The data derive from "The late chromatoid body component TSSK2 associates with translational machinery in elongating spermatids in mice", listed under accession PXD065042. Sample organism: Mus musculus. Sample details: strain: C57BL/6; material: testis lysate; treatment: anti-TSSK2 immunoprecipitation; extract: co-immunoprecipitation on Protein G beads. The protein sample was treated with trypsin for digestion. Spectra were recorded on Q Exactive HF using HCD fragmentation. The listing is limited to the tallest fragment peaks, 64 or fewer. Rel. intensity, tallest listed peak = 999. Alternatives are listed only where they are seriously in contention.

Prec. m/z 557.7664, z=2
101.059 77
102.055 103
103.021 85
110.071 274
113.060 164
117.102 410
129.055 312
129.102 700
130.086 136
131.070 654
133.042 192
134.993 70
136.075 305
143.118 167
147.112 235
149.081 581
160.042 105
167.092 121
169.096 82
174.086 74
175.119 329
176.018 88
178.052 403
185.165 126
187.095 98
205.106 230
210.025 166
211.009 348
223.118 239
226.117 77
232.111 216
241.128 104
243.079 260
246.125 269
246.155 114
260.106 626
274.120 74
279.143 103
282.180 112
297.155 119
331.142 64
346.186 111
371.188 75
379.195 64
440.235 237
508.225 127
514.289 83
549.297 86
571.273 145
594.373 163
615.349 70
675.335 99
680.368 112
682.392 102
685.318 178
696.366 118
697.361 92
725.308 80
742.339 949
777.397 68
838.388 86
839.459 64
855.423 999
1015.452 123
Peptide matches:
  VC[Carbamidomethyl]LGNMGHAR (prob. 0.99)
PTMs: carbamidomethylation on C2
Molecular formula: C44H75N17O13S2
Calculated monoisotopic mass: 1113.5172 Da
Explained intensity: 36%
Peaks accounted for:
101.059 77 none
102.055 103 none
103.021 85 none
110.071 274 Imm-H
113.060 164 none
117.102 410 none
129.055 312 none
129.102 700 none
130.086 136 none
131.070 654 none
133.042 192 Imm-C(cam)
134.993 70 none
136.075 305 none
143.118 167 none
147.112 235 none
149.081 581 none
160.042 105 none
167.092 121 none
169.096 82 none
174.086 74 none
175.119 329 y1
176.018 88 none
178.052 403 none
185.165 126 none
187.095 98 none
205.106 230 none
210.025 166 none
211.009 348 none
223.118 239 none
226.117 77 none
232.111 216 a2
241.128 104 none
243.079 260 none
246.125 269 none
246.155 114 y2
260.106 626 b2
274.120 74 none
279.143 103 none
282.180 112 none
297.155 119 none
331.142 64 C[Carbamidomethyl]LG internal
346.186 111 none
371.188 75 none
379.195 64 none
440.235 237 y4
508.225 127 y9 2+
514.289 83 none
549.297 86 none
571.273 145 y5
594.373 163 none
615.349 70 none
675.335 99 none
680.368 112 none
682.392 102 none
685.318 178 y6
696.366 118 none
697.361 92 none
725.308 80 y7-NH3
742.339 949 y7
777.397 68 none
838.388 86 y8-NH3
839.459 64 none
855.423 999 y8
1015.452 123 y9